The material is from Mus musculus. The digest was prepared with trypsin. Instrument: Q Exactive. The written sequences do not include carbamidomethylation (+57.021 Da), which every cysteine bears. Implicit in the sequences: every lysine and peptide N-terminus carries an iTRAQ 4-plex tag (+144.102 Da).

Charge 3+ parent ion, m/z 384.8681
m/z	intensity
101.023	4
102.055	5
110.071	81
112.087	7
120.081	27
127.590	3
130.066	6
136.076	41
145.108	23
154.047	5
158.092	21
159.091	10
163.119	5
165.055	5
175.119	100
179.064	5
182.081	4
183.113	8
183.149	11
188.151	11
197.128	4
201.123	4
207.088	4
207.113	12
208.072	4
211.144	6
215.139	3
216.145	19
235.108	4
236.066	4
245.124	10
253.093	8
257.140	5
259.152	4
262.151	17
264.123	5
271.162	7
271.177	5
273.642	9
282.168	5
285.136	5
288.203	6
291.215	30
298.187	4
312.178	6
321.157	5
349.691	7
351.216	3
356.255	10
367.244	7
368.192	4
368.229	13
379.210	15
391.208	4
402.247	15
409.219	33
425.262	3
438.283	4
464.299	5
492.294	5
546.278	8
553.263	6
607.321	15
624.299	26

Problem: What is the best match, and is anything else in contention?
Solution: AYLDHFSR
Certainty: firm
Other candidates: none close

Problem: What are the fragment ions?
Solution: 110.071 is imm(H); 112.087 is imm(R-NH3); 120.081 is imm(F); 136.076 is imm(Y); 145.108 is tag ion; 158.092 is y1-NH3; 175.119 is y1; 188.151 is a1; 207.113 is internal FS-CO; 216.145 is b1; 235.108 is internal FS; 245.124 is y2-NH3; 253.093 is internal DH; 257.140 is internal HF-CO; 262.151 is y2; 273.642 is y4^2+; 285.136 is internal HF; 351.216 is a2; 379.210 is b2; 391.208 is y3-H2O; 409.219 is y3; 464.299 is a3; 492.294 is b3; 546.278 is y4; 607.321 is b4

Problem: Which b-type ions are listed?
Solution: b1, b2, b3 and b4.

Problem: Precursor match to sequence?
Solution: The computed m/z is 384.8688; the error is therefore -1.8 ppm.